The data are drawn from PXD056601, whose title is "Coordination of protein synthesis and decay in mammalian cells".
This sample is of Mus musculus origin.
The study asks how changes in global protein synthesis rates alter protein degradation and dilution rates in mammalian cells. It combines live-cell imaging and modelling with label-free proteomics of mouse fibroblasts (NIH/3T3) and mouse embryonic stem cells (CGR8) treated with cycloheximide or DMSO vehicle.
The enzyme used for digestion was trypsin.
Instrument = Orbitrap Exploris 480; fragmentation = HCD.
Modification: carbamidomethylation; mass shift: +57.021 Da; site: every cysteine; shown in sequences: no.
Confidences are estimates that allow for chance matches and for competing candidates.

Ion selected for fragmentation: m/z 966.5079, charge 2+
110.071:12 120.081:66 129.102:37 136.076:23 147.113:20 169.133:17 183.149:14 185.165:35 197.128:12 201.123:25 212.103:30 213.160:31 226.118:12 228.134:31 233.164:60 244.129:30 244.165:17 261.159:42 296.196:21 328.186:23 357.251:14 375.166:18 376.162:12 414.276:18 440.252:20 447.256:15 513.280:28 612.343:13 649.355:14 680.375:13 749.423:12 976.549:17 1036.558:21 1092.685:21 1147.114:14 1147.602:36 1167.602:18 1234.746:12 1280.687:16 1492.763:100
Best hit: KDPVPDLMAWVSSFAIR
How sure: high, 90%
Modified residues: none; Elemental formula: C89H138N22O24S; Calculated monoisotopic mass: 1930.9975 Da; Mass error: +1.9 ppm; Share of listed intensity explained: 30%; Bonds covered: 6 of 16; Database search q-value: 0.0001
Assigned peaks: 120.081 immonium F; 226.118 b2-H2O; 244.129 b2; 440.252 b4; 680.375 y6; 1036.558 y9; 1167.602 y10; 1280.687 y11; 1492.763 y13